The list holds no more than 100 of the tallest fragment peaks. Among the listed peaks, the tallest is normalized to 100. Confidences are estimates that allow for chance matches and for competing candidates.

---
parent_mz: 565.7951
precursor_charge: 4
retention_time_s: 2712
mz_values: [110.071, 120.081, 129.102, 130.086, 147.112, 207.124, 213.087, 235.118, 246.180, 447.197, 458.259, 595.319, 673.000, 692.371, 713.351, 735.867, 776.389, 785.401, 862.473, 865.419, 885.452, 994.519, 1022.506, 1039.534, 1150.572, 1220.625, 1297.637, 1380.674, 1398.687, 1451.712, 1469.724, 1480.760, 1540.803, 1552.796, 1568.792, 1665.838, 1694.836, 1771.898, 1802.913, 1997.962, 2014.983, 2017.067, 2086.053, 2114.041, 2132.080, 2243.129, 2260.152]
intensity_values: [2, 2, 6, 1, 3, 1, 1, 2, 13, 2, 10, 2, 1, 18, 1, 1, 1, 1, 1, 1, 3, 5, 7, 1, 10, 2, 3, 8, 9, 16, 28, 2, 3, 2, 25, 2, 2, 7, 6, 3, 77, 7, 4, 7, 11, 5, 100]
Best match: GADLRPQFHQFTAVPHPDVK - 99%
PTMs: none; Theoretical neutral mass: 2259.1549 Da; Explained intensity: 94%; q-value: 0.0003; Neutral mass: 2259.151 Da; Order not shown by the fragments: G1-A2, L4-F8, P17-D18
Annotation: y1 147.11, y2 246.18, y4 458.26, y5 595.32, y6 692.37, y8 862.47, y17 2017.07, y18 2132.08, b8 885.45, b9 1022.51, b10 1150.57, b11 1297.64, b12 1398.69, b13 1469.72, b14 1568.79, b15 1665.84, b16 1802.91, b18 2014.98, b19 2114.04, y1-H2O 129.10, y1-NH3 130.09, b12-H2O 1380.67, b13-H2O 1451.71, b14-NH3^2 776.39, b18-NH3 1997.96, a9 994.52, a14 1540.80, a19 2086.05, parent 2260.15, int PH-CO 207.12, int PD 213.09, int PH 235.12, int PHPD 447.20, Imm-H 110.07, Imm-F 120.08

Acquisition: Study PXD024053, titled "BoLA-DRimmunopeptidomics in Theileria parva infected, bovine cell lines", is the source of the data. The sample is from Bos taurus. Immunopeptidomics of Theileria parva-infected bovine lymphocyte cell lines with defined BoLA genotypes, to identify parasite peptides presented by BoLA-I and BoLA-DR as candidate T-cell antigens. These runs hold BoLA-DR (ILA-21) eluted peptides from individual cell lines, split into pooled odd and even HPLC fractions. No protease was added before measurement.